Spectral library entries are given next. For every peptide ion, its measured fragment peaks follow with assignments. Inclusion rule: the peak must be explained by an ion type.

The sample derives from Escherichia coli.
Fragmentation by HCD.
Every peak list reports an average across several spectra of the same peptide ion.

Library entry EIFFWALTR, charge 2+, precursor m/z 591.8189
102.056 ... 3 (a1+)
112.088 ... 1 (immonium R-NH3)
120.081 ... 100 (immonium F)
157.134 ... 2 (int(AL-CO))
158.093 ... 2 (y1-NH3+)
159.092 ... 13 (immonium W)
175.120 ... 16 (y1+)
185.129 ... 2 (int(AL))
215.140 ... 85 (a2+)
225.124 ... 7 (b2-H2O+)
230.130 ... 1 (int(WA-CO))
233.165 ... 2 (int(IF-CO))
243.135 ... 27 (b2+)
258.124 ... 4 (int(WA))
259.141 ... 7 (y2-NH3+)
261.160 ... 2 (int(IF))
267.150 ... 18 (int(FF-CO))
276.167 ... 8 (y2+)
295.145 ... 5 (int(FF))
306.161 ... 3 (int(FW-CO))
315.175 ... 4 (y5-NH3++)
334.156 ... 5 (int(FW))
371.209 ... 1 (int(WAL))
372.193 ... 10 (b3-H2O+)
372.225 ... 4 (y3-NH3+)
389.251 ... 12 (y3+)
390.203 ... 5 (b3+)
405.193 ... 4 (int(FWA))
443.262 ... 2 (y4-NH3+)
460.289 ... 46 (y4+)
481.225 ... 4 (int(FFW))
519.262 ... 2 (b4-H2O+)
552.262 ... 3 (int(FFWA))
629.343 ... 3 (y5-NH3+)
646.369 ... 78 (y5+)
705.342 ... 3 (b5-H2O+)
793.437 ... 50 (y6+)
923.484 ... 1 (y7-NH3+)
940.506 ... 66 (y7+)
Estimated probability: 0.99

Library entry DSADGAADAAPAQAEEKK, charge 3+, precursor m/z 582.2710
101.072 ... 2 (immonium Q)
129.066 ... 5 (int(GA))
129.102 ... 14 (y1-H2O+)
130.086 ... 3 (y1-NH3+)
131.081 ... 7 (int(SA-CO))
141.066 ... 5 (int(SA-H2O))
147.113 ... 7 (y1+)
159.076 ... 7 (int(SA))
173.056 ... 9 (int(DG))
175.071 ... 46 (a2+)
185.056 ... 44 (b2-H2O+)
203.066 ... 31 (b2+)
256.093 ... 34 (b3-H2O+)
274.103 ... 4 (b3+)
275.207 ... 8 (y2+)
297.155 ... 10 (int(PAQ))
386.240 ... 3 (y3-H2O+)
389.130 ... 2 (b4+)
404.250 ... 5 (y3+)
450.743 ... 34 (y8++)
486.261 ... 7 (y9++)
521.780 ... 7 (y10++)
533.290 ... 2 (y4+)
579.294 ... 5 (y11++)
604.332 ... 9 (y5+)
614.809 ... 10 (y12++)
626.280 ... 10 (int(PAQAEE))
678.839 ... 11 (y14++)
685.244 ... 2 (b8-H2O+)
732.388 ... 7 (y6+)
736.351 ... 12 (y15++)
756.279 ... 2 (b9-H2O+)
771.866 ... 3 (y16++)
803.424 ... 7 (y7+)
882.461 ... 2 (y8-H2O+)
900.478 ... 100 (y8+)
971.511 ... 27 (y9+)
1042.550 ... 14 (y10+)
1157.575 ... 14 (y11+)
1228.610 ... 6 (y12+)
Estimated probability: 0.99

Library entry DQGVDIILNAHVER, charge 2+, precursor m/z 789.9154
110.072 ... 12 (immonium H)
175.119 ... 54 (y1+)
226.082 ... 20 (b2-H2O+)
227.066 ... 14 (b2-NH3+)
244.093 ... 75 (b2+)
301.114 ... 81 (b3+)
372.188 ... 22 (a4+)
383.156 ... 10 (b4-NH3+)
400.182 ... 18 (b4+)
515.209 ... 20 (b5+)
540.288 ... 29 (y4+)
611.330 ... 18 (y5+)
628.293 ... 12 (b6+)
725.368 ... 53 (y6+)
838.453 ... 92 (y7+)
951.538 ... 92 (y8+)
1064.622 ... 36 (y9+)
1179.649 ... 100 (y10+)
1335.743 ... 35 (y12+)
1336.729 ... 18 (y12+ iso1)
Estimated probability: 0.99

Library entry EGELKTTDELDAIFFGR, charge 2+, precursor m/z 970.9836
169.062 ... 6 (b2-H2O+)
175.120 ... 17 (y1+)
215.140 ... 10 (int(EL-CO))
232.142 ... 13 (y2+)
242.188 ... 22 (int(LK))
243.135 ... 8 (int(EL))
298.105 ... 19 (b3-H2O+)
316.116 ... 60 (b3+)
379.211 ... 12 (y3+)
401.205 ... 9 (a4+)
411.190 ... 7 (b4-H2O+)
429.201 ... 11 (b4+)
526.281 ... 28 (y4+)
539.286 ... 5 (b5-H2O+)
557.294 ... 7 (b5+)
639.363 ... 9 (y5+)
640.338 ... 12 (b6-H2O+)
658.342 ... 15 (b6+)
710.404 ... 38 (y6+)
756.892 ... 22 (y13++)
759.391 ... 5 (b7+)
813.435 ... 15 (y14++)
825.430 ... 16 (y7+)
856.412 ... 7 (b8-H2O+)
906.464 ... 8 (y16++)
938.511 ... 16 (y8+)
961.986 ... 55 (p-H2O++)
1067.558 ... 29 (y9+)
1182.587 ... 25 (y10+)
1231.583 ... 7 (b11+)
1283.636 ... 50 (y11+)
1366.672 ... 11 (y12-H2O+)
1384.683 ... 100 (y12+)
1512.779 ... 22 (y13+)
Estimated probability: 0.99